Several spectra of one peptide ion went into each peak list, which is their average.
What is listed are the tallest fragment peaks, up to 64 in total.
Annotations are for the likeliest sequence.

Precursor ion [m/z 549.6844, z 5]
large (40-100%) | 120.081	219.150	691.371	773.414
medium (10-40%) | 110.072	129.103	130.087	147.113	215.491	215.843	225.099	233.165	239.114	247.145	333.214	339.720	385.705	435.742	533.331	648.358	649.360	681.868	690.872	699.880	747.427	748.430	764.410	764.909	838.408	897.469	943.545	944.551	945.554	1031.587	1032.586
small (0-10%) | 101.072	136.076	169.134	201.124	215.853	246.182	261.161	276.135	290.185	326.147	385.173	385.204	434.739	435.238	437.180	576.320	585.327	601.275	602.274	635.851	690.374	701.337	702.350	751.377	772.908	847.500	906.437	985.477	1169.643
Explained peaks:
y1 +K	147.113
y2 +V	246.182
y1-H2O	129.103
y1-NH3	130.087
imm(H)	110.072
imm(Y)	136.076
Peptide: HKELVVVEGYSHYDLYDKPEPVK
Confidence in the match: tentative, 60%

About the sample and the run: Source species: Escherichia coli. Peptide fragmentation: HCD.